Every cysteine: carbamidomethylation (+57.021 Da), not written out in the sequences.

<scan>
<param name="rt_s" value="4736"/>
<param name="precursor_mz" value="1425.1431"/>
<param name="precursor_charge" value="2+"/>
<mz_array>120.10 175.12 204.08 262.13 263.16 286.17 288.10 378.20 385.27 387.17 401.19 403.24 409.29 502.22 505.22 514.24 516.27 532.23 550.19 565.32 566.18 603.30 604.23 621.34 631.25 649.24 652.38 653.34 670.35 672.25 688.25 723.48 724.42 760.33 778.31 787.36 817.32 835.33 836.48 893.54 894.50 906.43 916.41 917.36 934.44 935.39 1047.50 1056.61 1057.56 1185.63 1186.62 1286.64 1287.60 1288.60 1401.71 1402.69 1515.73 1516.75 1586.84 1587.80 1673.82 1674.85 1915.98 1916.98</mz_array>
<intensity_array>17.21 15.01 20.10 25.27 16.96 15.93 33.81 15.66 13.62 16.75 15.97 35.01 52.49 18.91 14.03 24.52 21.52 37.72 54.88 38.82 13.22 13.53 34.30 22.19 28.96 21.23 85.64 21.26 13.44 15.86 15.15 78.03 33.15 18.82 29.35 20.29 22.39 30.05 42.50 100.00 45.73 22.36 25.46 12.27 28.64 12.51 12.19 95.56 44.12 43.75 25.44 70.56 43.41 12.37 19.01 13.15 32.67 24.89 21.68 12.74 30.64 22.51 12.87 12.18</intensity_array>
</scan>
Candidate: FDDGDVEGVLESANDTEYGLASGVFSR (prob. 0.99)
PTMs: none
Elemental formula: C122H181N31O48
Share of listed intensity explained: 80%
Bonds covered: 23 of 26
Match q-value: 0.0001
Neutral mass: 2848.272 Da
Order not shown by the fragments: F1-D2, G4-D5, G23-V24
Annotated peaks: {"y1 +R": 175.12, "y2 +S": 262.13, "y3 +F": 409.29, "y5 +GV": 565.32, "y6 +S": 652.38, "y7 +A": 723.48, "y8 +L": 836.48, "y9 +G": 893.54, "y10 +Y": 1056.61, "y11 +E": 1185.63, "y12 +T": 1286.64, "y13 +D": 1401.71, "y14 +N": 1515.73, "y15 +A": 1586.84, "y16 +S": 1673.82, "y18 +LE": 1915.98, "b2 +FD": 263.16, "b3 +D": 378.20, "b5 +GD": 550.19, "b6 +V": 649.24, "b7 +E": 778.31, "b8 +G": 835.33, "b9 +V": 934.44, "b10 +L": 1047.50, "b5-H2O": 532.23, "b6-H2O": 631.25, "b7-H2O": 760.33, "b8-H2O": 817.32, "b9-H2O": 916.41, "a6": 621.34, "a9": 906.43, "y5 M+1": 566.18, "y6 M+1": 653.34, "y7 M+1": 724.42, "y9 M+1": 894.50, "b9-H2O M+1": 917.36, "b9 M+1": 935.39, "y10 M+1": 1057.56, "y11 M+1": 1186.62, "y12 M+1": 1287.60, "y13 M+1": 1402.69, "y14 M+1": 1516.75, "y15 M+1": 1587.80, "y16 M+1": 1674.85, "y18 M+1": 1916.98}

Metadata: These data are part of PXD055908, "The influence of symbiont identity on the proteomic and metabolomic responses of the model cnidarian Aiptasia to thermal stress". The sample material stems from Exaiptasia diaphana. Experimental condition: material: host tissue fraction (symbionts removed). Cleavage enzyme: trypsin. The spectra come from Orbitrap Fusion Lumos, and fragmentation was by HCD. Expect fragment mass errors of up to 0.5 m/z.